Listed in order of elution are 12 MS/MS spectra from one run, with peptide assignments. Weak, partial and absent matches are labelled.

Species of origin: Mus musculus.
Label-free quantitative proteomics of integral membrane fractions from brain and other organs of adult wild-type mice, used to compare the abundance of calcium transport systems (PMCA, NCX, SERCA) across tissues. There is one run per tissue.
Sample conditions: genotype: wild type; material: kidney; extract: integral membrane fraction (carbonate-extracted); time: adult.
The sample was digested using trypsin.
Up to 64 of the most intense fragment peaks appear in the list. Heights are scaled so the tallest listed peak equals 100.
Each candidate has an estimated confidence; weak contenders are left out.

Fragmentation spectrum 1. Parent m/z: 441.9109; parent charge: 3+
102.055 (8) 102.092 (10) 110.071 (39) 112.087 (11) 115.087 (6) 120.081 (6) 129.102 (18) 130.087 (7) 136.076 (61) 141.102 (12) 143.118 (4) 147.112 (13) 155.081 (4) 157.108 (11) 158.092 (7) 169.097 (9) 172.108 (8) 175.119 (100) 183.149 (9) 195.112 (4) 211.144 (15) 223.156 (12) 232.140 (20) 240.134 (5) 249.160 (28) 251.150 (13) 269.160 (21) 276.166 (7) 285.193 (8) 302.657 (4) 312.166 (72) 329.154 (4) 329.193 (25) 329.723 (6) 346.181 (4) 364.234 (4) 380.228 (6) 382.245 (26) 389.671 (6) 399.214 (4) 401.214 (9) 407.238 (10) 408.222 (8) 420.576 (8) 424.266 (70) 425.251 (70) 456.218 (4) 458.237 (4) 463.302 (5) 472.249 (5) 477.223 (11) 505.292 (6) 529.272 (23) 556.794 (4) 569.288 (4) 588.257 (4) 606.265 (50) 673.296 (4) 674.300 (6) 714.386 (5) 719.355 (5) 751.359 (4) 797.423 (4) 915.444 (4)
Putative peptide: HLLVM(ox)K(cam)GAPER (favoured)
Annotated peaks: 175.119: y1 | 401.214: y3 | 472.249: y4 | 529.272: y5 | 714.386: y6 | 251.150: b2 | 364.234: b3 | 463.302: b4 | 157.108: y1-H2O | 158.092: y1-NH3 | 797.423: y7-CH4SO | 223.156: a2 | 420.576: parent-CH4SO(3+) | 102.055: E immonium | 110.071: H immonium | 112.087: R-NH3 immonium

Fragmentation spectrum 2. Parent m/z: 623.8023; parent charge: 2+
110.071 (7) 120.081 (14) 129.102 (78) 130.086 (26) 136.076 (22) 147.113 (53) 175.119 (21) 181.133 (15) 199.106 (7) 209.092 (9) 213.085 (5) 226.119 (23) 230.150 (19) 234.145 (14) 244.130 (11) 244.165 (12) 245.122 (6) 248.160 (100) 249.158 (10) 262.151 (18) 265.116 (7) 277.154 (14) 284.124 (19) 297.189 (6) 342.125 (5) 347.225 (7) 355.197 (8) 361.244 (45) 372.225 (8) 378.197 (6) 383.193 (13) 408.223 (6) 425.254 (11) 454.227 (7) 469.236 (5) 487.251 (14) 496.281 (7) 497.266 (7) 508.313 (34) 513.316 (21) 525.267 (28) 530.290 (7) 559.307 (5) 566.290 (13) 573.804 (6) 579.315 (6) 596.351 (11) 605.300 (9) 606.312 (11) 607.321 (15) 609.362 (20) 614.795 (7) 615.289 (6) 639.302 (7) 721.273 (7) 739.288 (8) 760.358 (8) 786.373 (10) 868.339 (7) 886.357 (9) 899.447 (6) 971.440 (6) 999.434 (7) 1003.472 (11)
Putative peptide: DKKDC(triox)TFITK (probable)
Modified residues: trioxidation on C5
Molecular formula: C52H87N13O20S
Explained intensity: 57%
Annotated peaks: 147.113: y1 | 248.160: y2 | 361.244: y3 | 508.313: y4 | 609.362: y5 | 760.358: y6 | 1003.472: y8 | 566.290: y9(2+) | 244.130: b2 | 372.225: b3 | 487.251: b4 | 739.288: b6 | 886.357: b7 | 999.434: b8 | 129.102: y1-H2O | 130.086: y1-NH3 | 230.150: y2-H2O | 226.119: b2-H2O | 355.197: b3-NH3 | 469.236: b4-H2O | 721.273: b6-H2O | 868.339: b7-H2O | 614.795: parent-H2O(2+) | 615.289: parent-NH3(2+) | 120.081: F immonium

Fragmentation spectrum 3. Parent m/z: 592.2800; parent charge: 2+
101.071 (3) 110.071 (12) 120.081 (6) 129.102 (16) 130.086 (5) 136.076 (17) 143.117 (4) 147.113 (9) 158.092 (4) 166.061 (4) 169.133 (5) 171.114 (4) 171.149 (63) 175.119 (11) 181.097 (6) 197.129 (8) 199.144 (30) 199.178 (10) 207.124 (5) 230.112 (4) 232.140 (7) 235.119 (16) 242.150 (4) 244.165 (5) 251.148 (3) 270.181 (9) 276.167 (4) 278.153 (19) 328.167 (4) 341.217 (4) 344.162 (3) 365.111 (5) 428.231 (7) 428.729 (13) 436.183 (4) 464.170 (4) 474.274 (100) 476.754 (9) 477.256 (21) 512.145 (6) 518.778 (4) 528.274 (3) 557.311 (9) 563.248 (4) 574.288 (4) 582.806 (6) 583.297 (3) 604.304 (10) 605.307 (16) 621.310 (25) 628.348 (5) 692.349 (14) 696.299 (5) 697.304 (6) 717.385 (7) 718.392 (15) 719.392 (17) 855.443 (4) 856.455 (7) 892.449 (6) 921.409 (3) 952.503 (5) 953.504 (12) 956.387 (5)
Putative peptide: VVAAC(triox)AM(ox)PVMK (probable)
Modified residues: trioxidation on C5 and oxidation on M7
Molecular formula: C48H86N12O16S3
Explained intensity: 52%
Annotated peaks: 147.113: y1 | 278.153: y2 | 474.274: y4 | 621.310: y5 | 692.349: y6 | 199.144: b2 | 270.181: b3 | 341.217: b4 | 563.248: b6 | 129.102: y1-H2O | 130.086: y1-NH3 | 557.311: y5-CH4SO | 628.348: y6-CH4SO | 171.149: a2 | 143.117: internal VA-CO | 169.133: internal PV-CO | 171.114: internal VA | 197.129: internal PV | 242.150: internal VAA | 328.167: internal PVM | 344.162: internal M(ox)PV | 365.111: internal AAC(triox)A

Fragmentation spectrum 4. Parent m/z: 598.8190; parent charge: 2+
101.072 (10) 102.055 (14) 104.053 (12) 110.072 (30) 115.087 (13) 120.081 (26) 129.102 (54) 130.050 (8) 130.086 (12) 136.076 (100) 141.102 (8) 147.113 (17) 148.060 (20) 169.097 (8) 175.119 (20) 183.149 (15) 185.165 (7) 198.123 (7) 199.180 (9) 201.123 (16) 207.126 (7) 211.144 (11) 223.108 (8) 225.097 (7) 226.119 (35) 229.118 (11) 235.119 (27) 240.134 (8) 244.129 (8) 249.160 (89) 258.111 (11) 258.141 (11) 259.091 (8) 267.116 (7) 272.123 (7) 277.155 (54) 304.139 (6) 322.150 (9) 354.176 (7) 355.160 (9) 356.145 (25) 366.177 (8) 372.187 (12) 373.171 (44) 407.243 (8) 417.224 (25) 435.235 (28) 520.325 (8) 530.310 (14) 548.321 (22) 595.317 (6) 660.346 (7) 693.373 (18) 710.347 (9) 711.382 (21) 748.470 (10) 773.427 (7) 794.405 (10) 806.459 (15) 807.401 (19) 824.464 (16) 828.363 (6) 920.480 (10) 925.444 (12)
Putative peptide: IYLPHSLPQQ(deam) (secure)
Modified residues: deamidation on Q10
Molecular formula: C56H85N13O16
Explained intensity: 61%
Annotated peaks: 148.060: y1 | 373.171: y3 | 710.347: y6 | 807.401: y7 | 920.480: y8 | 277.155: b2 | 711.382: b6 | 824.464: b7 | 130.050: y1-H2O | 259.091: y2-NH3 | 355.160: y3-H2O | 356.145: y3-NH3 | 693.373: b6-H2O | 806.459: b7-H2O | 249.160: a2 | 183.149: internal LP-CO | 198.123: internal PQ-CO | 201.123: internal SL | 207.126: internal PH-CO | 211.144: internal LP | 225.097: internal HS | 226.119: internal PQ | 235.119: internal PH | 304.139: internal PHS-H2O | 322.150: internal PHS | 435.235: internal LPHS | 660.346: internal PHSLPQ | 101.072: Q immonium | 110.072: H immonium | 136.076: Y immonium

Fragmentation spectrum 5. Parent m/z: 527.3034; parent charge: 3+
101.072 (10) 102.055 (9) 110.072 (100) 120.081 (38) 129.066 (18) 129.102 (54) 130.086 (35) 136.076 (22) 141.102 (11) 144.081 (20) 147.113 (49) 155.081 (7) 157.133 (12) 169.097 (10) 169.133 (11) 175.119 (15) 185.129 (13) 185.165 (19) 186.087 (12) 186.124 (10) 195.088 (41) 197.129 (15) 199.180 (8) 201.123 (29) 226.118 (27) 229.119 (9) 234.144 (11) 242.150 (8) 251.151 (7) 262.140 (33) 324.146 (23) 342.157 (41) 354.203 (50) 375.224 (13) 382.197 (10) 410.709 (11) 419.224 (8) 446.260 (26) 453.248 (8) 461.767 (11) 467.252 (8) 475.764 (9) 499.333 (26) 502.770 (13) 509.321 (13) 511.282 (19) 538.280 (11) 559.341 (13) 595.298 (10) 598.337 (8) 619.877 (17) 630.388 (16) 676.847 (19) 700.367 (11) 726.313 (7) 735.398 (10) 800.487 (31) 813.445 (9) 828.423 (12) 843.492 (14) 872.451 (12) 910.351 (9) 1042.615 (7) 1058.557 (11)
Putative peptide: HGFPVGK(cam)GLAIALDK (probable)
Modified residues: carbamidomethylation on K7
Molecular formula: C73H118N20O19
Explained intensity: 61%
Annotated peaks: 147.113: y1 | 262.140: y2 | 375.224: y3 | 446.260: y4 | 559.341: y5 | 630.388: y6 | 800.487: y8 | 619.877: y12(2+) | 195.088: b2 | 342.157: b3 | 538.280: b5 | 595.298: b6 | 419.224: b8(2+) | 475.764: b9(2+) | 511.282: b10(2+) | 129.102: y1-H2O | 130.086: y1-NH3 | 324.146: b3-H2O | 382.197: b7-NH3(2+) | 410.709: b8-NH3(2+) | 467.252: b9-NH3(2+) | 502.770: b10-NH3(2+) | 157.133: internal LA-CO | 169.133: internal PV-CO | 185.129: internal LA | 197.129: internal PV | 201.123: internal LD-CO | 229.119: internal LD | 242.150: internal GLA | 110.072: H immonium | 120.081: F immonium

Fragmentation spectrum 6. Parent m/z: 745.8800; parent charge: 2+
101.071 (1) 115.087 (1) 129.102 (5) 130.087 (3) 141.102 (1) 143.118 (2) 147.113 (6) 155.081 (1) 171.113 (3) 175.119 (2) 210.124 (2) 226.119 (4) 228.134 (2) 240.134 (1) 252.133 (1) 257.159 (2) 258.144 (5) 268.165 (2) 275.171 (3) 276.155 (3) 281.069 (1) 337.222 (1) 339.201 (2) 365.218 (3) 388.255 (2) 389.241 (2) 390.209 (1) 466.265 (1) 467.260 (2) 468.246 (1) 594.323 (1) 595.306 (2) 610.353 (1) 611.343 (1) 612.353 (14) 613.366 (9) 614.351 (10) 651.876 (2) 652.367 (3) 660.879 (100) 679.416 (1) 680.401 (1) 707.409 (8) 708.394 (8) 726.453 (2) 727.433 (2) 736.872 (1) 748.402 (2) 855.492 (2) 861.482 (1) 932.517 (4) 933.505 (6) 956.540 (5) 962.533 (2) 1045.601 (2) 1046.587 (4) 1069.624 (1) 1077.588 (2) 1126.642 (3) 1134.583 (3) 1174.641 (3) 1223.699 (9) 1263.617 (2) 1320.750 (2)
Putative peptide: not identified

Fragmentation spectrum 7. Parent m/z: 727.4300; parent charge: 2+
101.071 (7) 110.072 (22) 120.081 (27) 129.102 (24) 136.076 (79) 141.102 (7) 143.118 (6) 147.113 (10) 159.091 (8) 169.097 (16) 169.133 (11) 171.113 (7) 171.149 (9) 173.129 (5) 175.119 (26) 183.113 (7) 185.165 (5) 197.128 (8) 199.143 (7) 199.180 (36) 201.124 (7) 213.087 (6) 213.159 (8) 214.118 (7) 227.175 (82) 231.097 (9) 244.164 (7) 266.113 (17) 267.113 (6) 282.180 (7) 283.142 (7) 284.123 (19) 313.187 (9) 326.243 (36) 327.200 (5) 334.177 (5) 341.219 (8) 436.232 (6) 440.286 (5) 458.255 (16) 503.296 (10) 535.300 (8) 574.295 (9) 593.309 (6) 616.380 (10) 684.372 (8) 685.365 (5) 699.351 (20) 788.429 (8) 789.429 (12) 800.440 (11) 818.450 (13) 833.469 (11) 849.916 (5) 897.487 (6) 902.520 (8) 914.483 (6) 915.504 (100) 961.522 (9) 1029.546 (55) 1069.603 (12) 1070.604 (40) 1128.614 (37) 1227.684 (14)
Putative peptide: LLVVNPW(ox)LTQVR (favoured)
Annotated peaks: 175.119: y1 | 503.296: y4 | 616.380: y5 | 818.450: y6 | 915.504: y7 | 458.255: y7(2+) | 1029.546: y8 | 1128.614: y9 | 1227.684: y10 | 227.175: b2 | 326.243: b3 | 800.440: y6-H2O | 897.487: y7-H2O | 199.180: a2 | 171.149: internal VV-CO | 185.165: internal LV-CO | 199.143: internal VV | 213.159: internal LV | 214.118: internal VN | 313.187: internal VVN | 101.071: Q immonium | 159.091: W immonium

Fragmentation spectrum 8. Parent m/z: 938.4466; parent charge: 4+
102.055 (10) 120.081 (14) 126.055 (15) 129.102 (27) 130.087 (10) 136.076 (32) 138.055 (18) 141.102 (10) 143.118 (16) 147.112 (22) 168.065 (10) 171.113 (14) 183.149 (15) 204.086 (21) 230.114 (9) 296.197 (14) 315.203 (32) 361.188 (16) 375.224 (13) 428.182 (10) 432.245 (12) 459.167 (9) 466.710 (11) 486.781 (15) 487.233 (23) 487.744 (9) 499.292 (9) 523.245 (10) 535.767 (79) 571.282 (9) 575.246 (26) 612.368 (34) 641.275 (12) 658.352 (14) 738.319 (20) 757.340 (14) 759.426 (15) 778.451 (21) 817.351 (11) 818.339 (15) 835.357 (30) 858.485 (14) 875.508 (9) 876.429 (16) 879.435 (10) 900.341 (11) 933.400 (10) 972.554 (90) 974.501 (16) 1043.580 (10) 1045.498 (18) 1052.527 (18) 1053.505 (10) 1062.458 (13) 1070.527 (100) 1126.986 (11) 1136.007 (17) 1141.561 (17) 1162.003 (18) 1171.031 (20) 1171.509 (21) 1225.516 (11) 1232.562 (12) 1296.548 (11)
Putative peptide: QTTNFENPIYAEMDTEQKEAVAVAPPPS(ph)PSLPAK (probable)
Modified residues: phosphorylation on S28
Molecular formula: C162H253N40O58PS
Explained intensity: 68%
Annotated peaks: 147.112: y1 | 315.203: y3 | 612.368: y6 | 876.429: y8 | 487.233: y9(2+) | 1070.527: y10 | 535.767: y10(2+) | 1141.561: y11 | 571.282: y11(2+) | 230.114: b2 | 835.357: b7 | 1045.498: b9 | 1171.031: b20(2+) | 129.102: y1-H2O | 130.087: y1-NH3 | 778.451: y8-H3PO4 | 875.508: y9-H3PO4 | 972.554: y10-H3PO4 | 1052.527: y10-H2O | 1053.505: y10-NH3 | 486.781: y10-H3PO4(2+) | 1043.580: y11-H3PO4 | 428.182: b4-NH3 | 575.246: b5-NH3 | 817.351: b7-H2O | 818.339: b7-NH3 | 1062.458: b18-NH3(2+) | 1126.986: b19-NH3(2+) | 1162.003: b20-H2O(2+) | 143.118: internal AV-CO | 171.113: internal AV | 459.167: internal PPPS(ph) | 102.055: E immonium | 120.081: F immonium | 136.076: Y immonium

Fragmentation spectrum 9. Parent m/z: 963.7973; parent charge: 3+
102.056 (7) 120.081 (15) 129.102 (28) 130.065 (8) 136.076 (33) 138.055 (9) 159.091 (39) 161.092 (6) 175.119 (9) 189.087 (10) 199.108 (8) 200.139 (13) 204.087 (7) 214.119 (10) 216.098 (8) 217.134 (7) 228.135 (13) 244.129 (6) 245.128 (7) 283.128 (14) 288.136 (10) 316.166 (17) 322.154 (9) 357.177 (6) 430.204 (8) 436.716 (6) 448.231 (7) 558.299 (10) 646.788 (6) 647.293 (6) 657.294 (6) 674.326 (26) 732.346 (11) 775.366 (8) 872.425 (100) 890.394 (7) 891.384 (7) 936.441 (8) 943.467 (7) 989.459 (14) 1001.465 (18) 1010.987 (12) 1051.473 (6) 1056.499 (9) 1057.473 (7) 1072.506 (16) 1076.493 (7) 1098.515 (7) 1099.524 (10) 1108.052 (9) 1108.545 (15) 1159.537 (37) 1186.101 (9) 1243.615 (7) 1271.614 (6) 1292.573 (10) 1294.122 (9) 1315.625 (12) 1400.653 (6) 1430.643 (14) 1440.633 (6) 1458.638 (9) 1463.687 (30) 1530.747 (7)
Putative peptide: TSNTN(deam)GVDTILDKVDGVSAEPTPESWR (probable)
Modified residues: deamidation on N5
Molecular formula: C122H193N33O48
Explained intensity: 52%
Annotated peaks: 175.119: y1 | 448.231: y3 | 674.326: y5 | 775.366: y6 | 872.425: y7 | 436.716: y7(2+) | 1001.465: y8 | 1072.506: y9 | 1159.537: y10 | 1315.625: y12 | 1430.643: y13 | 943.467: y17(2+) | 1108.052: y20(2+) | 1186.101: y22(2+) | 1243.615: y23(2+) | 1294.122: y24(2+) | 189.087: b2 | 891.384: b9 | 1108.545: b22(2+) | 657.294: b7-H2O | 1099.524: b11-H2O | 936.441: b19-NH3(2+) | 161.092: a2 | 199.108: internal PT | 216.098: internal NT | 244.129: internal DK | 102.056: E immonium | 159.091: W immonium

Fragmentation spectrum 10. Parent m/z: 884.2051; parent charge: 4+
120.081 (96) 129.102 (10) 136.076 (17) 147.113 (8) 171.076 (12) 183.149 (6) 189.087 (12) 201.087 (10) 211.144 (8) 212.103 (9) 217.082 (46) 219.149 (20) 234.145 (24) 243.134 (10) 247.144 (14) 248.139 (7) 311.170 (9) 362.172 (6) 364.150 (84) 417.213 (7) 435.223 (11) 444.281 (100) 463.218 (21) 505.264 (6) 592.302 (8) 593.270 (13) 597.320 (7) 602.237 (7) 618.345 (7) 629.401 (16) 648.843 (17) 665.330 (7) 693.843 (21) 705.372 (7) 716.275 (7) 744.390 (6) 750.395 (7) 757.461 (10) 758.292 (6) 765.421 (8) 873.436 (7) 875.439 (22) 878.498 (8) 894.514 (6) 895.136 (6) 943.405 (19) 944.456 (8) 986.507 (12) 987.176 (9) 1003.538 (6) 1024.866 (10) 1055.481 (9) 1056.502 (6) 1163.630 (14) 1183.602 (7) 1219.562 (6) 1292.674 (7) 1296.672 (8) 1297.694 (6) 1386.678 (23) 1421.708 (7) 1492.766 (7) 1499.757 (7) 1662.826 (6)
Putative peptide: TDFVLEFPRPVM(ox)PNVIYIGGINC(triox)HQGKPLSK (outside chance); TDFVLEFP(ox)RPVMPNVIYIGGINC(triox)HQGKPLSK (outside chance); TDFVLEFPRP(ox)VMPNVIYIGGINC(triox)HQGKPLSK (outside chance); TDFVLEFPRPVMP(ox)NVIYIGGINC(triox)HQGKPLSK (outside chance)
Positional isomers that this scan does not fully resolve.
Annotated peaks (first sequence): 147.113: y1 | 234.145: y2 | 444.281: y4 | 629.401: y6 | 757.461: y7 | 894.514: y8 | 665.330: y12(2+) | 1386.678: y13 | 693.843: y13(2+) | 1499.757: y14 | 1662.826: y15 | 217.082: b2 | 364.150: b3 | 463.218: b4 | 129.102: y1-H2O | 986.507: y18-NH3(2+) | 189.087: a2 | 435.223: a4 | 183.149: internal PL-CO | 211.144: internal PL | 212.103: internal PN | 219.149: internal FV-CO | 243.134: internal LE | 247.144: internal FV | 311.170: internal PNV | 362.172: internal DFV | 597.320: internal PRPVM(ox) | 120.081: F immonium | 136.076: Y immonium

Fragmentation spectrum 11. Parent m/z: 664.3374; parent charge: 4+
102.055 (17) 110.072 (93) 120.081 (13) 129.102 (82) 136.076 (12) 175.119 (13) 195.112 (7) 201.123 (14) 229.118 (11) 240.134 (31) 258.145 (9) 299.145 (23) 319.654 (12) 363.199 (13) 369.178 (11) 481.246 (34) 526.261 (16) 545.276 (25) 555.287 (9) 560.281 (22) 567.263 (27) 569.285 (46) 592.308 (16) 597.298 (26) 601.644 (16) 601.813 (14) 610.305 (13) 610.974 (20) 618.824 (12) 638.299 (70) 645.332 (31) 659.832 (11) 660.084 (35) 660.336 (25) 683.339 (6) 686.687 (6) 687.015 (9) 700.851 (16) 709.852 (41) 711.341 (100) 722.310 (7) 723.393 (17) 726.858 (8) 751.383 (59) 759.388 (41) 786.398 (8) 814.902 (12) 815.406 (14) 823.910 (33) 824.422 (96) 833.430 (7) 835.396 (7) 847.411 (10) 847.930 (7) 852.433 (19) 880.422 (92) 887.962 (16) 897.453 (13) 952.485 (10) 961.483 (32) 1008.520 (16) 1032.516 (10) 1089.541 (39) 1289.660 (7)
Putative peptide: (fo)-NRPGNALEKEVESIGAHLNAYSTR (probable)
Modified residues: formylation on the N-terminus
Molecular formula: C112H180N36O39
Explained intensity: 88%
Annotated peaks: 175.119: y1 | 363.199: y3 | 526.261: y4 | 597.298: y5 | 711.341: y6 | 824.422: y7 | 961.483: y8 | 481.246: y8(2+) | 1032.516: y9 | 1089.541: y10 | 545.276: y10(2+) | 601.813: y11(2+) | 1289.660: y12 | 645.332: y12(2+) | 709.852: y13(2+) | 759.388: y14(2+) | 823.910: y15(2+) | 887.962: y16(2+) | 592.308: y16(3+) | 952.485: y17(2+) | 299.145: b2 | 567.263: b5 | 638.299: b6 | 319.654: b6(2+) | 751.383: b7 | 880.422: b8 | 1008.520: b9 | 569.285: b10(2+) | 618.824: b11(2+) | 683.339: b12(2+) | 726.858: b13(2+) | 610.974: b17(3+) | 686.687: b19(3+) | 700.851: y13-H2O(2+) | 814.902: y15-H2O(2+) | 560.281: b10-H2O(2+) | 610.305: b11-NH3(2+) | 723.393: a7 | 852.433: a8 | 659.832: parent-H2O(4+) | 660.084: parent-NH3(4+) | 201.123: internal SI | 229.118: internal EV | 240.134: internal EK-H2O | 258.145: internal EK | 102.055: E immonium | 110.072: H immonium | 136.076: Y immonium | 660.336: parent-NH3(4+) isotope | 687.015: b19(3+) isotope | 815.406: y15-H2O(2+) isotope

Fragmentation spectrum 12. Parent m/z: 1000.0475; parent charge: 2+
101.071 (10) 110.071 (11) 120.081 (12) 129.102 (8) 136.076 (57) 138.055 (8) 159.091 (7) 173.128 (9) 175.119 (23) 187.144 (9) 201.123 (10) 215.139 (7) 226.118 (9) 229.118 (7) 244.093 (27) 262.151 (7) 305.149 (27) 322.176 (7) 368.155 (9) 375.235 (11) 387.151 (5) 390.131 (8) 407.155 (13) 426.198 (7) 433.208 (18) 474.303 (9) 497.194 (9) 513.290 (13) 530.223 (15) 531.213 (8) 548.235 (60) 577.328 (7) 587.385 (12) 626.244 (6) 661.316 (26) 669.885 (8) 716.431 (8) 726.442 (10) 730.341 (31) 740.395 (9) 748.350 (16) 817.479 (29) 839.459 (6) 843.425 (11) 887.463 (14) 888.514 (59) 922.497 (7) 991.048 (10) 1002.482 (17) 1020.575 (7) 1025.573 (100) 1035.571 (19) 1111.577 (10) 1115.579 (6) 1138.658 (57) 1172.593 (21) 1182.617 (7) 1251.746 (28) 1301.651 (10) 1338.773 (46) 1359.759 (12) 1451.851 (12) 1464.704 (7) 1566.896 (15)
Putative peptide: (fo)-LYQDLSLLHATELVLSR (probable)
Modified residues: formylation on the N-terminus
Molecular formula: C90H147N23O28
Explained intensity: 76%
Annotated peaks: 175.119: y1 | 262.151: y2 | 375.235: y3 | 474.303: y4 | 587.385: y5 | 716.431: y6 | 817.479: y7 | 888.514: y8 | 1025.573: y9 | 513.290: y9(2+) | 1138.658: y10 | 1251.746: y11 | 1338.773: y12 | 669.885: y12(2+) | 1451.851: y13 | 1566.896: y14 | 305.149: b2 | 433.208: b3 | 548.235: b4 | 661.316: b5 | 748.350: b6 | 1111.577: b9 | 1182.617: b10 | 839.459: y15-NH3(2+) | 530.223: b4-H2O | 531.213: b4-NH3 | 730.341: b6-H2O | 843.425: b7-H2O | 991.048: parent-H2O(2+) | 173.128: internal LS-CO | 201.123: internal LS | 229.118: internal DL | 244.093: internal QD | 407.155: internal YQD | 101.071: Q immonium | 110.071: H immonium | 136.076: Y immonium